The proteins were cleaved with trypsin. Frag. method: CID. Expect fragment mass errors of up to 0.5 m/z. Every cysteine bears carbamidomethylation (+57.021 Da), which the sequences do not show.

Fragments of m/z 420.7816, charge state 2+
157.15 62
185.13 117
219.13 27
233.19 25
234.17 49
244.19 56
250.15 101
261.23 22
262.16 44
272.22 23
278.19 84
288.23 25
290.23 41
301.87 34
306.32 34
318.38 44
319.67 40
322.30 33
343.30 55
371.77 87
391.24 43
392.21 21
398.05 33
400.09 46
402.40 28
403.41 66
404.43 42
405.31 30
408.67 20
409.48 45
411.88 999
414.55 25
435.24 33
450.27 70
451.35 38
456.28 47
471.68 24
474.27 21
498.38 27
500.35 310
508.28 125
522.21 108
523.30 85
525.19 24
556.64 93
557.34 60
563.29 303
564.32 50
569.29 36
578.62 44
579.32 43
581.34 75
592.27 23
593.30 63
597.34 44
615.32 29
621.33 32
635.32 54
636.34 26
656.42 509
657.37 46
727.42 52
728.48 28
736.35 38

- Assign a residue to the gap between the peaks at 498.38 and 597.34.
  The spacing of 98.96 matches valine (V), whose residue mass is 99.07.

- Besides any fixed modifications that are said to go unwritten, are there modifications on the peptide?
  No, none to report.

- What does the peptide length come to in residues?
  A total of 8 residues.

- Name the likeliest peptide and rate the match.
  1. LASLLVPK: near certain, 98%

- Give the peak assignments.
  411.88 = p-H2O 2+, 656.42 = y6, 185.13 = b2, 157.15 = a2, 343.30 = y3, 727.42 = y7, 456.28 = y4, 657.37 = y6 isotope, 597.34 = b6, 728.48 = y7 isotope, 498.38 = b5, 272.22 = b3

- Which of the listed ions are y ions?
  y3, y4, y6 and y7.